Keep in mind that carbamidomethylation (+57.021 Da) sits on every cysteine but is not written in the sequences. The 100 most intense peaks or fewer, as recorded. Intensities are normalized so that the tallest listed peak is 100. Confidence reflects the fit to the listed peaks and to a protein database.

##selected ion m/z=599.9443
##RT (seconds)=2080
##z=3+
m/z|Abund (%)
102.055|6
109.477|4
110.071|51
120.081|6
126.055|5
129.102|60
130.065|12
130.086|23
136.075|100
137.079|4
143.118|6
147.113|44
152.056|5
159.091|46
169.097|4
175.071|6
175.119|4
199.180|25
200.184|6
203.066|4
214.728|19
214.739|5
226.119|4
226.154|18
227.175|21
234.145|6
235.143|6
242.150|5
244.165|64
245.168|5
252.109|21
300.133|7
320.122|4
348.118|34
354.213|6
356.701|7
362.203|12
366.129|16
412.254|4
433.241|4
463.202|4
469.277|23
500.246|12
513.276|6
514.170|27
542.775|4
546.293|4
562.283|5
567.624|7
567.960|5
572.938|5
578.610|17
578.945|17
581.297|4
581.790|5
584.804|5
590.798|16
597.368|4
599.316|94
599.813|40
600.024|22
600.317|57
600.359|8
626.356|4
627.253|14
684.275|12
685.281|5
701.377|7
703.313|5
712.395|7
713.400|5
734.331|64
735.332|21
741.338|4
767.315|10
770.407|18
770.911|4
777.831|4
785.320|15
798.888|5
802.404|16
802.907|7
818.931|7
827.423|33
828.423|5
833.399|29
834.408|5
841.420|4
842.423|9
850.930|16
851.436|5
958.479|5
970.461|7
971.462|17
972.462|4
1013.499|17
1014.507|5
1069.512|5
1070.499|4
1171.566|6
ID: HNM(ox)DIGTWDN(deam)KGPAPK
ID confidence: 99%
Mods: oxidation on M3 and deamidation on N10
Molecular formula: C77H116N22O26S
Mass error: -2.3 ppm
Bonds covered: 12 of 15
Source protein: YTH domain-containing family protein 1 (Ythdf1, P59326)
Taxon: Mus musculus
Observed mass: 1796.811 Da
Order taken from the database: H1-N2, M3-D4, P13-A14
Fragment assignments: y2 at 244.165, y1-H2O at 129.102, immonium H at 110.071, immonium W at 159.091, y1 at 147.113, y8 at 827.423, b4 at 514.170, y1-NH3 at 130.086, y5 at 469.277, b2 at 252.109, y2-H2O at 226.154, y9 at 1013.499, parent-CH4SO³⁺ at 578.610, parent-CH4SO³⁺ isotope at 578.945, b7 at 785.320, b5 at 627.253, b6 at 684.275, b7-H2O at 767.315, y7 at 712.395, y7²⁺ at 356.701, y5²⁺ at 235.143, y11 at 1171.566, int KGPA at 354.213, y9 isotope at 1014.507, y7 isotope at 713.400, y2 isotope at 245.168, y8 isotope at 828.423, b6 isotope at 685.281, b14²⁺ at 777.831, y4 at 412.254, y6 at 597.368, int GPA at 226.119

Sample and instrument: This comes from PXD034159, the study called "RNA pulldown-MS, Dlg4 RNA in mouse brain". The sample was taken from Mus musculus. Experimental condition: material: brain lysate; extract: RNA pulldown eluate (biotin elution). Protein cleavage by trypsin. Tandem mass spectra were obtained on Q Exactive HF.